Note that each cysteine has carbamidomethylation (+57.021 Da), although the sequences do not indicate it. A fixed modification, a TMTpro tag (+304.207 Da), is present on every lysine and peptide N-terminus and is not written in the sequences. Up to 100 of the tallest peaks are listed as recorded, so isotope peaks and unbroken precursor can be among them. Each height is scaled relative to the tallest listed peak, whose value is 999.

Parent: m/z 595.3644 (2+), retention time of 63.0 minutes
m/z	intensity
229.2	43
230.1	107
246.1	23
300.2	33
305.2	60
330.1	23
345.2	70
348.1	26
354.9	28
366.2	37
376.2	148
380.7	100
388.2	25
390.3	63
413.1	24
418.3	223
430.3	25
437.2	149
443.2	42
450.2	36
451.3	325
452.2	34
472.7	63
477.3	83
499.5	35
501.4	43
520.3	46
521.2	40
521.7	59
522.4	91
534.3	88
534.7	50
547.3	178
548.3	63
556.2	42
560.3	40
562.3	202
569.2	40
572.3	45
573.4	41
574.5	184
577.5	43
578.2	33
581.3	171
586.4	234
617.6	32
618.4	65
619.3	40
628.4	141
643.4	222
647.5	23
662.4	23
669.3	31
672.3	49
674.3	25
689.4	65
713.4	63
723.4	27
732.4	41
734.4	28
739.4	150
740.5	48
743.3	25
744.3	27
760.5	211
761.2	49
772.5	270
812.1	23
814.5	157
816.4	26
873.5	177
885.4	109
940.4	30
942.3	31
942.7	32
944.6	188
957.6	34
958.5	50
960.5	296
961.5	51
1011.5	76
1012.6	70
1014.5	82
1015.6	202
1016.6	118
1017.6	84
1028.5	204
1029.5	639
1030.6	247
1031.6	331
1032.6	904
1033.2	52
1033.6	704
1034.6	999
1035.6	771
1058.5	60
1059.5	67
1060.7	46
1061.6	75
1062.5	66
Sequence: LEAAALAAR
Match confidence: 0.90
Other contenders: none close
Modified residues: only the fixed ones
Elemental formula: C46[13C]7H93N13[15N]2O15
Calculated monoisotopic mass: 1188.7151 Da
Precursor error: -0.7 ppm
Observed mass: 1188.714 Da
Identified fragments:
246.1,y2
300.2,y3-NH3
390.3,a1
418.3,b1
430.3,y4
547.3,b2
548.3,b2 isotope
572.3,y6
586.4,precursor-H2O^2
618.4,b3
643.4,y7
689.4,b4
760.5,b5
772.5,y8
873.5,b6
944.6,b7
1015.6,b8
1016.6,b8 isotope

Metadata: The sample originates from Streptomyces formicae. Sample details: material: whole-cell biomass; medium: SFM agar; time: 5 days growth. The peptides come from proteins digested with trypsin. MS2 spectra: CID, acquired on Orbitrap Eclipse. Fragment tolerance: 0.5 m/z.